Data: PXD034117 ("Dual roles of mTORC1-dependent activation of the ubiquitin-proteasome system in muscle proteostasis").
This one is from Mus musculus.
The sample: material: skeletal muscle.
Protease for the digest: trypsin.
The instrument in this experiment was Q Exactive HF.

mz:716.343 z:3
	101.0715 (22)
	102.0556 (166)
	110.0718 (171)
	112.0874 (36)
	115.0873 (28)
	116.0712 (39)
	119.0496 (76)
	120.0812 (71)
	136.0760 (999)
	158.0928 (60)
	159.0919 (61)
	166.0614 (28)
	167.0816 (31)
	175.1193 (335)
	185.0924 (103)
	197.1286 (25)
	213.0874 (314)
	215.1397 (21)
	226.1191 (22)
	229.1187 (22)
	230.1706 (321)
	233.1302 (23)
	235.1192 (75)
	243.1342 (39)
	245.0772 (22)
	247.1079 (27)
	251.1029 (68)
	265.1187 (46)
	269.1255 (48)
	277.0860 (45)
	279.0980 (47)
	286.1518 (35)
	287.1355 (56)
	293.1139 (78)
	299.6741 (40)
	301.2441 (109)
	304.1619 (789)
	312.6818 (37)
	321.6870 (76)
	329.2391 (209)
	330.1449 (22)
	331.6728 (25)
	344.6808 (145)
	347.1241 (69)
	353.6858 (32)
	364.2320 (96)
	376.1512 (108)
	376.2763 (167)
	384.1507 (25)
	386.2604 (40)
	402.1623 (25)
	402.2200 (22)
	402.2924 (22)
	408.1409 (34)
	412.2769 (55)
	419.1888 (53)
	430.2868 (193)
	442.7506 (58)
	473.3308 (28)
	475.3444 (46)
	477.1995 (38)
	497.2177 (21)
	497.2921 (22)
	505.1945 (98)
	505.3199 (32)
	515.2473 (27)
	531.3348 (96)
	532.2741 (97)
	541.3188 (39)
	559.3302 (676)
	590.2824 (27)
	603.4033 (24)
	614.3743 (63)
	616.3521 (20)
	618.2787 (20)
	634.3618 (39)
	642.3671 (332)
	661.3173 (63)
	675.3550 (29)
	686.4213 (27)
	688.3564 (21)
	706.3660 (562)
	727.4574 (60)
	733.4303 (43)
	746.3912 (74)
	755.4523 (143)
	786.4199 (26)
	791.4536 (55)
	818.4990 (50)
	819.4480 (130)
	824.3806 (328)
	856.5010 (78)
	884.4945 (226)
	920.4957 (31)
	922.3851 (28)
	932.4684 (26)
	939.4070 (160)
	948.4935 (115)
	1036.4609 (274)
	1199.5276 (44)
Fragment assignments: {"y1": 175.12, "y2": 304.16, "y3": 419.19, "y4": 532.27, "y5": 661.32, "y6": 824.38, "y7": 939.41, "y8": 1036.46, "y9": 1199.53, "b1": 329.24, "b2": 430.29, "b3": 559.33, "b4": 706.37, "b5": 819.45, "b6": 948.49, "y1-NH3": 158.09, "y2-H2O": 286.15, "y2-NH3": 287.14, "y3-NH3": 402.16, "y4-NH3": 515.25, "y7-NH3": 922.39, "b2-H2O": 412.28, "b3-H2O": 541.32, "b4-CH4SO": 642.37, "b4-H2O": 688.36, "b5-CH4SO": 755.45, "b6-CH4SO": 884.49, "a1": 301.24, "a2": 402.29, "a3": 531.33, "a5": 791.45, "a6": 920.50, "int(PD-CO)": 185.09, "int(PD)": 213.09, "int(LE-CO)": 215.14, "int(LD)": 229.12, "int(LE)": 243.13, "int(DE)": 245.08, "int(DY-CO)": 251.10, "int(EY-CO)": 265.12, "int(EM(ox))": 277.09, "int(DY)": 279.10, "int(EY)": 293.11, "int(YPD)": 376.15, "int(DYE)": 408.14, "int(EYPD)": 505.19, "int(PDYEL)": 618.28, "imm. E": 102.06, "imm. R-NH3": 112.09, "imm. Y": 136.08, "intact tag": 230.17}
Peptide call: (tmt)-VTEM(ox)LEYPDYELDER
Est. probability: 0.99
Competing matches: nothing close
PTMs: a TMT 6/10/11-plex tag on the N-terminus and oxidation on M4
Chemical formula: C91[13C]4H144N19[15N]O34S
Calculated mass: 2145.9979 Da
Backbone bonds with an ion: 14 of 14
Observed mass: 2146.007 Da